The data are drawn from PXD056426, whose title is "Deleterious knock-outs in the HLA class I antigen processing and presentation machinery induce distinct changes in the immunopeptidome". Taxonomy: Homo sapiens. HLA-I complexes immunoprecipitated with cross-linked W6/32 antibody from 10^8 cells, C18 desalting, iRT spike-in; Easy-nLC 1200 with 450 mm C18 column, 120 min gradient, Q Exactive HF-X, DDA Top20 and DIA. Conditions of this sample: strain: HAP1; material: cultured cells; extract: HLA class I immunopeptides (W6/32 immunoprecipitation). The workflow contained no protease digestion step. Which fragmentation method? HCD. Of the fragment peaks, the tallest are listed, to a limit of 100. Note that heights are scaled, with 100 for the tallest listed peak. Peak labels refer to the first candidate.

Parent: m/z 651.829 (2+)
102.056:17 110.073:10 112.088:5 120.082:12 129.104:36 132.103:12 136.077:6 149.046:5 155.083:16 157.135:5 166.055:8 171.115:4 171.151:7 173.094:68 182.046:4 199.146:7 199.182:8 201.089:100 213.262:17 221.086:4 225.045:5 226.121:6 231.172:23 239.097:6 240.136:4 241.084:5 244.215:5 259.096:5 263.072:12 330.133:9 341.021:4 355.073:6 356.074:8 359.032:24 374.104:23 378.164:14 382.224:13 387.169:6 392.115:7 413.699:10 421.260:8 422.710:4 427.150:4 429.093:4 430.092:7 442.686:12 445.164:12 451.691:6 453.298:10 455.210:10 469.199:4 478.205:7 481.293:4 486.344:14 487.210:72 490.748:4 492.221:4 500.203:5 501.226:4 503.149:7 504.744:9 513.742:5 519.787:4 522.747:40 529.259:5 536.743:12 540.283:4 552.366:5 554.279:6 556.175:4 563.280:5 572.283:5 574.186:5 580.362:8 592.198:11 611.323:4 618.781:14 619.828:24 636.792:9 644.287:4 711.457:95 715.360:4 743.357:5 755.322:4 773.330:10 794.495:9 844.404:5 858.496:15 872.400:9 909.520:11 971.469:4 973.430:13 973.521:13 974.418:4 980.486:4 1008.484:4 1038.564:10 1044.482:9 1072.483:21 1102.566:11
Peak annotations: y1 +L = 132.103; y2 +V = 231.172; y4 +RV = 486.344; y6 +PQ = 711.457; y7 +M(+15.99) = 858.496; y8 +D = 973.521; y9 +E = 1102.566; b2 +AE = 201.089; b3 +E = 330.133; b4 +D = 445.164; b5 +M(+15.99) = 592.198; b8^2+ +PQR = 487.210; b9 +V = 1072.483; b9^2+ = 536.743; y7-CH4SO = 794.495; y8-CH4SO = 909.520; y9-CH4SO = 1038.564; b4-H2O = 427.150; b5-H2O = 574.186; b8-H2O^2+ = 478.205; b9-CH4SO = 1008.484; a2 = 173.094; a9 = 1044.482; parent-CH4SO^2+ = 619.828; int VV-CO = 171.151; int VV = 199.146; int PQ = 226.121; int EE-H2O = 241.084; int EE = 259.096; int DM(+15.99) = 263.072; int EDM(+15.99)-H2O = 374.104; int PQR = 382.224; int EDM(+15.99) = 392.115; int PQRV = 481.293; int M(+15.99)PQR = 529.259; int PQRVV = 580.362; imm. E = 102.056; imm. R-NH3 = 112.088
Sequences that fit:
1. AEEDM(+15.99)PQRVVL	99%
Modified residues: oxidation on M5 | Monoisotopic mass: 1301.6286 Da | Explained intensity: 58% | Backbone bonds with an ion: 8 of 10 | Protein: Mediator of DNA damage checkpoint protein 1 (MDC1, Q14676) | Location: 431-441 | Taxon: Homo sapiens | Precursor neutral mass: 1301.643 Da | Residues whose order the peaks leave open: A1-E2, P6-Q7